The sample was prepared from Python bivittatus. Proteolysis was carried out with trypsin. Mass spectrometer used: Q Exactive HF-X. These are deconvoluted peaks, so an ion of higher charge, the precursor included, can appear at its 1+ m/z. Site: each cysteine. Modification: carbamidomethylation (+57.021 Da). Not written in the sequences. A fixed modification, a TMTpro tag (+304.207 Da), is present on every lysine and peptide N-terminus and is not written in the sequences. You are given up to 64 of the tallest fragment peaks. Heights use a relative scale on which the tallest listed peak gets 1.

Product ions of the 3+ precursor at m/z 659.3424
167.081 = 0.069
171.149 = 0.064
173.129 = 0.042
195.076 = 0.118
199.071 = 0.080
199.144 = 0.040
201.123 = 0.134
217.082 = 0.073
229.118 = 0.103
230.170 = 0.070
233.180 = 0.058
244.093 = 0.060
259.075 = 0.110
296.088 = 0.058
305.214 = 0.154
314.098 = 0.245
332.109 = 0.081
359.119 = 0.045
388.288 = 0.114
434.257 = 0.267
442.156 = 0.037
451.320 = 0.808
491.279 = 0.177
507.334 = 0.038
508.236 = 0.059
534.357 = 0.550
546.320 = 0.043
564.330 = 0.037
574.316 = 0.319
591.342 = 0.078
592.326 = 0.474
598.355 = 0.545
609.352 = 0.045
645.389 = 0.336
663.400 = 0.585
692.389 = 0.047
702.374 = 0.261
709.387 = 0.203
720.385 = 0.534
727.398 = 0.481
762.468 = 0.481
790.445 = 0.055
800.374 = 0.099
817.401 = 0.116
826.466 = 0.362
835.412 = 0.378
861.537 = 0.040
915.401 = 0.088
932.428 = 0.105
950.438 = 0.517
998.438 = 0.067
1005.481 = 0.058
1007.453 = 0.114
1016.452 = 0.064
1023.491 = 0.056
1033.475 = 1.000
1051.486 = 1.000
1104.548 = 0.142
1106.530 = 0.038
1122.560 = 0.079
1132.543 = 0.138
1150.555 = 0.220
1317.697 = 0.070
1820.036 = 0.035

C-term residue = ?
K, lysine.

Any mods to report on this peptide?
The answer is yes: oxidation on M11.

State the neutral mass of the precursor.
Using (m/z − 1.00728) × 3, the mass is 1975.005 Da.

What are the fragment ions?
451.320	y1 +K
598.355	y2 +M[Oxidation]
727.398	y3 +E
826.466	y4 +V
434.257	b1 +E
491.279	b2 +G
592.326	b3 +T
720.385	b4 +Q
835.412	b5 +D
950.438	b6 +D
1051.486	b7 +T
1150.555	b8 +V
534.357	y2-CH4SO
663.400	y3-CH4SO
709.387	y3-H2O
762.468	y4-CH4SO
861.537	y5-CH4SO
574.316	b3-H2O
702.374	b4-H2O
817.401	b5-H2O
932.428	b6-H2O
1033.475	b7-H2O
1132.543	b8-H2O
564.330	a3
692.389	a4
1023.491	a7
1122.560	a8
171.149	int VV-CO
173.129	int TV-CO
199.071	int DT-H2O
199.144	int VV
201.123	int TV
217.082	int DT
229.118	int VE
244.093	int QD
314.098	int DDT-H2O
332.109	int DDT
359.119	int QDD
305.214	intact tag

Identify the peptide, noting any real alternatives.
- EGTQDDTVVEM[Oxidation]K, 0.99

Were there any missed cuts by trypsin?
Zero missed sites.